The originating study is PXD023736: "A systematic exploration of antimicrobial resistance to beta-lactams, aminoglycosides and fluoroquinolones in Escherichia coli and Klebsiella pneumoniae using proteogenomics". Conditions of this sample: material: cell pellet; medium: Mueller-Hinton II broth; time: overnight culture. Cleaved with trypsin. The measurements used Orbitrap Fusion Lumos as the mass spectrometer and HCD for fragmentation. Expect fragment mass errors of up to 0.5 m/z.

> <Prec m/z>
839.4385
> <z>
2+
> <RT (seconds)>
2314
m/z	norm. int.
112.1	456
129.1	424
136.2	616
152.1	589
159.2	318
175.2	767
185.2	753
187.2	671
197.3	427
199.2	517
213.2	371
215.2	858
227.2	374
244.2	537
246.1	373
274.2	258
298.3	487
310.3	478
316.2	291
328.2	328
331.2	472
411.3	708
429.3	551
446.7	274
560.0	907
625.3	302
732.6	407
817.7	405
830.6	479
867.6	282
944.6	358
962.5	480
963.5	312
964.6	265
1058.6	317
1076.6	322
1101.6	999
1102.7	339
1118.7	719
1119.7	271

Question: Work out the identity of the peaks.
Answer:
mz,ion
560.0,y_9^2
215.2,b_2
175.2,y_1
1118.7,y_9
411.3,b_4-18
187.2,a_2
429.3,b_4
830.6,precursor-18^2
310.3,b_3-18
331.2,y_2
732.6,y_12^2
328.2,b_3
625.3,y_10^2
446.7,y_7^2
1119.7,y_9 isotope

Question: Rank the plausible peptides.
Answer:
- LTLTMPETMSIERR | almost certain, 99%

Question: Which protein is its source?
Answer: Cysteine synthase A (cysK, P0ABK6), residues 88 to 101.

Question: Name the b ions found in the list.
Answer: b2, b3 and b4.

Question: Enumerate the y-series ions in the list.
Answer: y1, y2, y7, y9, y10 and y12.

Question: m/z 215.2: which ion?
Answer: Identity of m/z 215.2: b_2 - the first 2 residues (LT), charge 1+.